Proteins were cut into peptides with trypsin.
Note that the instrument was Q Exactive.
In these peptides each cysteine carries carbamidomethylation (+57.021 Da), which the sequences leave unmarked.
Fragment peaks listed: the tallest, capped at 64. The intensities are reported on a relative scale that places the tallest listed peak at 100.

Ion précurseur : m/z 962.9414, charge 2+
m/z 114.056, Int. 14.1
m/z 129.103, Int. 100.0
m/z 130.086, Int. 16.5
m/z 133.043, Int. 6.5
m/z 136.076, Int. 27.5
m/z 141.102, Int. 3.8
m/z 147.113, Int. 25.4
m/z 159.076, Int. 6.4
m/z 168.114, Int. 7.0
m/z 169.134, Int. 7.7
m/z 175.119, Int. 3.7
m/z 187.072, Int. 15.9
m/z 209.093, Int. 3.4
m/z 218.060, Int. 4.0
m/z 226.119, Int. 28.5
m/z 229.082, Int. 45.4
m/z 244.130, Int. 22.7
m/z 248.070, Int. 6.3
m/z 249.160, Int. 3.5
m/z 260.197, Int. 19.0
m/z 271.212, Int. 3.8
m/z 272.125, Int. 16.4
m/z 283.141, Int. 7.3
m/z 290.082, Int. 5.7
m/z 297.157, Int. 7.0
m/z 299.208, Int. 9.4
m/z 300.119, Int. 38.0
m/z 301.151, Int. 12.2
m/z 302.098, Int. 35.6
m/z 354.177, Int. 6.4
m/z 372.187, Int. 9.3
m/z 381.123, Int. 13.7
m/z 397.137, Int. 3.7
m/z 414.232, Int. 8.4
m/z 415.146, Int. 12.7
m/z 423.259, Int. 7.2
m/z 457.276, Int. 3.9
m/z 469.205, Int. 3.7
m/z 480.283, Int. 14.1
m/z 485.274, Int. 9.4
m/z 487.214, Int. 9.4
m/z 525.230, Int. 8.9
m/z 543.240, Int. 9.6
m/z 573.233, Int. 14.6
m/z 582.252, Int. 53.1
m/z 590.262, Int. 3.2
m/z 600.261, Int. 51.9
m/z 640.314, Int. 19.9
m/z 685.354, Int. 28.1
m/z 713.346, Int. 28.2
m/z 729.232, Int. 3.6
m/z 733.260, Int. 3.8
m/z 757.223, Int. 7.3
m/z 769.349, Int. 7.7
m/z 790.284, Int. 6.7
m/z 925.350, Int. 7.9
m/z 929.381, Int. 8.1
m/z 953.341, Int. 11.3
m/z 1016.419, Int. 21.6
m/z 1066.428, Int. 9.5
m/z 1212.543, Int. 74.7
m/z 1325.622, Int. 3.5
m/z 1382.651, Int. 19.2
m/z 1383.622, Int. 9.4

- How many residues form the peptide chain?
  17 residues long.

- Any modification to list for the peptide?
  Yes, the peptide carries acetylation on the N-terminus.

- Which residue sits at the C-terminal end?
  Lysine, written K.

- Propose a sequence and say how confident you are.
  1) [+42.0106]-ADADKGLPVSCECGYIK	99%

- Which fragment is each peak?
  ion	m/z
b1	114.056
y1-H2O	129.103
y1-NH3	130.086
imm(C(cam))	133.043
imm(Y)	136.076
y1	147.113
DA-CO internal	159.076
DA internal	187.072
CG internal	218.060
b2	229.082
DK internal	244.130
SC internal	248.070
y2	260.197
a3	272.125
CE internal	290.082
KGL internal	299.208
b3	300.119
DKG internal	301.151
DAD internal	302.098
ADKG internal	372.187
CGY internal	381.123
b4-H2O	397.137
DKGL internal	414.232
b4	415.146
y3	423.259
y4	480.283
b5-H2O	525.230
b5	543.240
PVSCE internal	573.233
b6-H2O	582.252
b6	600.261
y5	640.314
a7	685.354
b7	713.346
PVSCEC internal	733.260
y6	769.349
y7	929.381
y8	1016.419
y10	1212.543
y11	1325.622
y12	1382.651

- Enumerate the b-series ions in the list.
  b1, b2, b3, b4, b5, b6 and b7.